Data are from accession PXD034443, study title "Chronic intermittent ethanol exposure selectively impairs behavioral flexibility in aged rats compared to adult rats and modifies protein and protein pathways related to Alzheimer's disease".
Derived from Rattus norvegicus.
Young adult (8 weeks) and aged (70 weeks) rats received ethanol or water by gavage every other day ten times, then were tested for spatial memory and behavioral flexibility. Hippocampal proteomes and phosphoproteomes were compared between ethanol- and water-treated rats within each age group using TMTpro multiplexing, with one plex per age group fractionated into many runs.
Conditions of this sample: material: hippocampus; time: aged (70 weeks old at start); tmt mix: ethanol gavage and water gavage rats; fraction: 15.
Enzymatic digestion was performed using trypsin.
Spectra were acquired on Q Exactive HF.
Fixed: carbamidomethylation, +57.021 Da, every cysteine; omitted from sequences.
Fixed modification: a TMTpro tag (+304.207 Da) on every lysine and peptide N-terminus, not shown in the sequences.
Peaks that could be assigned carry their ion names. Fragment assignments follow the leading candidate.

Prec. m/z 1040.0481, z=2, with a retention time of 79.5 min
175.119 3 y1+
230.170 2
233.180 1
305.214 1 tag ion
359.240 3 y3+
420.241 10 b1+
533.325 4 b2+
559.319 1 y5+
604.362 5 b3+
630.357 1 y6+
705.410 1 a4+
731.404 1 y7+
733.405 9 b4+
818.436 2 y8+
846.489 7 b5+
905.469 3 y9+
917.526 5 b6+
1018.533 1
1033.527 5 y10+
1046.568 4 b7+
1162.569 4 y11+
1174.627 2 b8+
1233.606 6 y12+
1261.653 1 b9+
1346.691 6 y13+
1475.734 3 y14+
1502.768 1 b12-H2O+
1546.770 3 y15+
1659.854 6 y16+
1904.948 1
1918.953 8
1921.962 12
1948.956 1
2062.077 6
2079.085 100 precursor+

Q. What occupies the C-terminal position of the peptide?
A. That is arginine (R).

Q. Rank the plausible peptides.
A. DLAELAEQSSTAAELAR (confident, 99%)

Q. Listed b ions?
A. b1, b2, b3, b4, b5, b6, b7, b8 and b9.

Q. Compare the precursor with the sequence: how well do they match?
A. That is an error of 0.0 ppm, since the calculated m/z is 1040.0481.

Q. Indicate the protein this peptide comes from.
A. MAGUK p55 subfamily member 2 (Mpp2, D3ZAA9), residues 77 to 93; the same sequence is also encoded elsewhere (other genes: 1).

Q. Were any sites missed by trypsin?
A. Zero missed sites.